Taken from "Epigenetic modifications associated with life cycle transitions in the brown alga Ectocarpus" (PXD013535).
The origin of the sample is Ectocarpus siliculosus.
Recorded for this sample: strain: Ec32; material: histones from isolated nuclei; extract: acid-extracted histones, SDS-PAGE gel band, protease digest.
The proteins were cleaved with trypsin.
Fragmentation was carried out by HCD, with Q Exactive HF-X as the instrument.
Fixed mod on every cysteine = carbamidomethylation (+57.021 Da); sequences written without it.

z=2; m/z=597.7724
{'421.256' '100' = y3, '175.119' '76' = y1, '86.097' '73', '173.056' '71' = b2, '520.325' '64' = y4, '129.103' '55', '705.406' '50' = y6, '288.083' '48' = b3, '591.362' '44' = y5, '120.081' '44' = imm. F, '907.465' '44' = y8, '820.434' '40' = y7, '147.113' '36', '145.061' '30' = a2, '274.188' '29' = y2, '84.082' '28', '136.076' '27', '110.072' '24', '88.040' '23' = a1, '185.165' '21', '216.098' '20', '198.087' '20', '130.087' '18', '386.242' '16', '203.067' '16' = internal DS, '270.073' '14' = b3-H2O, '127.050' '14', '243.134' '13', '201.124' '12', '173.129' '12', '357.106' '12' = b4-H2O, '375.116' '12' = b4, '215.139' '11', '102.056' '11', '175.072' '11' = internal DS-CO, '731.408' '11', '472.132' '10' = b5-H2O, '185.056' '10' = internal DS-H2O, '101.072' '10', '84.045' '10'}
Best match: DGDSDNAVFVR
Probability: 99%
Precursor error: -0.9 ppm
Matched intensity: 63%
Bond coverage: 9 of 10
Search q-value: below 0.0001
Protein match: Uncharacterized protein (Esi_0417_0002, D7G0Q4)